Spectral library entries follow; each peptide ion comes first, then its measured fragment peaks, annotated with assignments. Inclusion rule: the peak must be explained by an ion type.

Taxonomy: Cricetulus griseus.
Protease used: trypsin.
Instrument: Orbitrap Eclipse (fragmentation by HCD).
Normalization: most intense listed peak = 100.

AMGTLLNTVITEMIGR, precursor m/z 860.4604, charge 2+
173.128	14	int TV-CO
175.090	11	a2
199.181	7	int LL-CO
201.123	7	int TV
203.085	10	b2
227.175	6	int LL
232.140	12	y2
343.144	13	b4-H2O
361.153	11	b4
446.241	8	a5
456.222	18	b5-H2O
474.238	9	b5
476.265	8	y4
569.312	9	b6-H2O
706.353	27	y6
819.437	43	y7
918.503	31	y8
1019.551	41	y9
1115.586	8	y10-H2O
1116.571	13	y10-NH3
1133.595	100	y10
1229.656	9	y11-NH3
1246.681	71	y11
1359.759	22	y12
1517.835	8	y14
Confidence in the match: 99%

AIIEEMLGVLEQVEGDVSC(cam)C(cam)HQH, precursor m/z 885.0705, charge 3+
185.128	55	b2
215.139	16	int IE-CO
243.134	42	int IE
270.182	14	int LGV
298.211	26	b3
371.193	16	int LEQ
372.177	27	int IEE
503.217	15	int IEEM
556.302	29	b5
687.339	26	b6
741.256	18	y5
792.807	21	y13 2+
828.281	53	y6
849.349	25	y14 2+
849.844	29	y14 2+ isotope
857.440	12	b8
898.894	16	y15 2+
927.387	100	y16 2+
983.937	32	y17 2+
1049.466	21	y18 2+
1099.397	69	y9
1113.989	20	y19 2+
1178.498	27	y20 2+
1210.436	13	y10-H2O
1228.443	82	y10
1235.045	17	y21 2+
1327.517	39	y11
1438.554	17	y12-NH3
1455.573	18	y12
1584.603	32	y13
1697.724	23	y14
1853.818	11	y16
Confidence in the match: 99%

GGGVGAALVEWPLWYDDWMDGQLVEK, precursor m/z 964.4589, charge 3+
211.143	24	int PL
258.145	33	y2-H2O
276.156	42	y2
375.224	30	y3
394.126	15	int YDD
397.224	29	int WPL
399.200	14	b6
452.225	34	b7-H2O
470.234	17	b7
488.309	29	y4
555.327	18	a8
565.309	23	b8-H2O
583.313	33	b8
664.376	23	b9-H2O
673.393	59	y6
682.385	28	b9
788.413	84	y7
790.346	19	int PLWYDD
793.419	14	b10-H2O
811.430	31	b10
834.356	15	y13-NH3 2+
919.459	100	y8
947.943	21	y15 2+
979.502	21	b11-H2O
997.511	39	b11
1105.531	36	y9
1207.639	41	b13
1220.551	31	y10
1335.592	72	y11
1393.740	17	b14
1498.655	69	y12
1684.715	24	y13
1894.874	20	y15
Confidence in the match: 99%